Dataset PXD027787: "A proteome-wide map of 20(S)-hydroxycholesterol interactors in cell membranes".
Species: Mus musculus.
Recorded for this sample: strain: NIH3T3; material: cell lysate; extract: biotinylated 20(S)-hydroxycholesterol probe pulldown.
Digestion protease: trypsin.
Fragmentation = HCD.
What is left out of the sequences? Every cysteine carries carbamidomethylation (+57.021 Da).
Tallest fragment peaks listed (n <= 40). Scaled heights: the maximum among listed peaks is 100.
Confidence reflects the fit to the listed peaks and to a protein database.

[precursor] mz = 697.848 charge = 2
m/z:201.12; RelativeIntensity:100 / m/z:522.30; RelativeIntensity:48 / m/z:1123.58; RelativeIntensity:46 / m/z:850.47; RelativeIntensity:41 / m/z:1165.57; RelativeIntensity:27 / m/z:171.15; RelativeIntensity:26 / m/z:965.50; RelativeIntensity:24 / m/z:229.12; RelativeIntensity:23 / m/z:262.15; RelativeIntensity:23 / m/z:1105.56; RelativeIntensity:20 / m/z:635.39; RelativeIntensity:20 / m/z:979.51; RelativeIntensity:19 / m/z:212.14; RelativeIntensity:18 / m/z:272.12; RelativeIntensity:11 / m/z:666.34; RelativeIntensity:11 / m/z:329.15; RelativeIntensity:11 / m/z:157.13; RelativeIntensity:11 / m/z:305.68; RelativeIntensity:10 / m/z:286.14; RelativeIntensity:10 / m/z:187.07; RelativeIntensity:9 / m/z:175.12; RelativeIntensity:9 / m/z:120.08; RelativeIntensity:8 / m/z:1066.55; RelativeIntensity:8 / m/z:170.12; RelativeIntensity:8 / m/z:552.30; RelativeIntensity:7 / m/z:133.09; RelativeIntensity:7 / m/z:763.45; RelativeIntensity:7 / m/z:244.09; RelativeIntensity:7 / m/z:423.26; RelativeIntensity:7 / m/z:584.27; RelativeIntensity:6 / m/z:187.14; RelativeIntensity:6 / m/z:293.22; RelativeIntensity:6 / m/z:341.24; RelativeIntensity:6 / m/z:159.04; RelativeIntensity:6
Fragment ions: 175.12 is y1 +R | 262.15 is y2 +S | 522.30 is y4 +FI | 635.39 is y5 +I | 763.45 is y6 +Q | 850.47 is y7 +S | 965.50 is y8 +D | 1066.55 is y9 +T | 1123.58 is y10 +G | 159.04 is b1 +(+43.01)-D | 272.12 is b2 +L | 329.15 is b3 +G | 1105.56 is y10-18 | 201.12 is int. IS | 120.08 is Imm-F
Peptide: (+43.01)-DLGTDSQIFISR
Estimated probability: 85%
Could also be: other (15%)
Modified residues: carbamylation on the N-terminus
Formula: C59H95N17O22
Monoisotopic mass: 1393.6838 Da
Intensity explained: 63%
From protein: Rab GDP dissociation inhibitor beta (Gdi2, Q61598)
Protein positions: 391-402
Organism: Mus musculus
Neutral mass: 1393.681 Da
Residues whose order the peaks leave open: F9-I10